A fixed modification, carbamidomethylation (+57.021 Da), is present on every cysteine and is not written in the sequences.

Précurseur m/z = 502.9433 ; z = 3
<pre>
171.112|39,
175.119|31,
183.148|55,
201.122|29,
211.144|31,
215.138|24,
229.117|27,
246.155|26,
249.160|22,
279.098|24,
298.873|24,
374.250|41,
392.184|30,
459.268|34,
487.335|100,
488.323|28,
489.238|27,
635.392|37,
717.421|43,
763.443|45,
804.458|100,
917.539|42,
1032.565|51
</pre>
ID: TPLYDLSTELKAR (confidence 98%)
Modifications: none
Chemical formula: C67H111N17O22
Mass error: -0.6 ppm
Bond coverage: 8 of 12
Observed mass: 1505.808 Da
Stretches of unproven order: T1-Y4, T8-E9
Fragment matches: [(175.119, "y1"), (246.155, "y2"), (374.250, "y3"), (487.335, "y4"), (717.421, "y6"), (804.458, "y7"), (917.539, "y8"), (459.268, "y8 2+"), (1032.565, "y9"), (171.112, "a2"), (183.148, "int(PL-CO)"), (201.122, "int(LS)"), (211.144, "int(PL)"), (229.117, "int(DL)"), (279.098, "int(YD)"), (392.184, "int(LYD)")]

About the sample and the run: Hand-picked colonies rinsed in filtered seawater, collected on 0.2 µm filters and flash frozen; SDS protein extraction, tube-gel trypsin digestion; 4 h C18 nanoLC gradient on a Q Exactive HF, MS1 m/z 380-1280, data-dependent acquisition. Sample details: organism: Trichodesmium; material: colonies of mixed morphology; setting: open ocean surface, subtropical Atlantic; extract: SDS protein extract, tryptic digest. Proteins were digested with trypsin. Measured on Q Exactive HF.